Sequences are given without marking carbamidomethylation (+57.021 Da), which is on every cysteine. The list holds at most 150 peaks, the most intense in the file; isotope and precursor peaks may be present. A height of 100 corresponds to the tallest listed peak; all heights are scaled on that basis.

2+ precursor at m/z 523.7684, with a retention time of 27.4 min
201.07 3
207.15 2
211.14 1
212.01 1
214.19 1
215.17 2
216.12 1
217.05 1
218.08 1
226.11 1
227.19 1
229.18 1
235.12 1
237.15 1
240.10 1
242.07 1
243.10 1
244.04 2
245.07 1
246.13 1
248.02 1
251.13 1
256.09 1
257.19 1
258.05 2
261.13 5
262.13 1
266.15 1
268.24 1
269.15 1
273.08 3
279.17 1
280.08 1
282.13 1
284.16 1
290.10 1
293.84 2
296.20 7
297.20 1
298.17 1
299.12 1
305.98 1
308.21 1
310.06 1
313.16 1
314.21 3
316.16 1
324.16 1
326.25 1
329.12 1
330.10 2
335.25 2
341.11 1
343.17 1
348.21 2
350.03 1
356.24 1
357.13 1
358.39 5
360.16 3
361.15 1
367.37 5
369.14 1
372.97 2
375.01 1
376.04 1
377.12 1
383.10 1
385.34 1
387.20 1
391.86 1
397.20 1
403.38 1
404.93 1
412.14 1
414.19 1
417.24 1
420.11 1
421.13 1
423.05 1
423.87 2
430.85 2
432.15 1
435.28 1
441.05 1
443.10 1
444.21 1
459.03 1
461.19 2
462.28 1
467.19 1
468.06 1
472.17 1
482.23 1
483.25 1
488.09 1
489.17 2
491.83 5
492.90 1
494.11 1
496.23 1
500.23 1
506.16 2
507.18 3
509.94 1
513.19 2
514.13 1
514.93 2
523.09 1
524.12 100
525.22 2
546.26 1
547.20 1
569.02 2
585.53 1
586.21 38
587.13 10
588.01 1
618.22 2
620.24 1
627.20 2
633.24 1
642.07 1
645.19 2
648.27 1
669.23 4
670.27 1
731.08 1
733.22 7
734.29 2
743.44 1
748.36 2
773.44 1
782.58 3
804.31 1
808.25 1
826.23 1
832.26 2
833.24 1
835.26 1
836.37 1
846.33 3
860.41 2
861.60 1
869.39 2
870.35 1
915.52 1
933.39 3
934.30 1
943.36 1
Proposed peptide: LSLM(+15.99)PENAR - 0.99
Modifications: oxidation on M4 | Monoisotopic mass: 1045.5226 Da | Error: -0.4 ppm | Explained intensity: 29% | Backbone bonds with an ion: 6 of 8 | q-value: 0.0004 | From protein: Stage IV sporulation protein A (spoIVA, P35149) | Protein's organism: Bacillus subtilis | Measured neutral mass: 1045.522 Da | Order not shown by the fragments: N7-R9
Labelled peaks: 360.16 = y3 | 489.17 = y4 | 586.21 = y5 | 733.22 = y6 | 367.37 = y6(2+) | 846.33 = y7 | 933.39 = y8 | 201.07 = b2 | 314.21 = b3 | 461.19 = b4 | 343.17 = y3-17 | 358.39 = y6-18(2+) | 296.20 = b3-18 | 669.23 = b6-18 | 361.15 = y3+i | 462.28 = b4+i | 587.13 = y5+i | 670.27 = b6-18+i | 734.29 = y6+i | 934.30 = y8+i

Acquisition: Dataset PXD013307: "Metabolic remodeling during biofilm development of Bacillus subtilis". Organism of origin: Bacillus subtilis subsp. subtilis NCIB 3610 = ATCC 6051 = DSM 10. The sample: strain: NCIB 3610; material: pellicle biofilm cells; time: 28 h. The sample was digested using trypsin. Fragmentation was carried out by HCD. Low-resolution MS/MS; allow 0.5 m/z on fragment masses.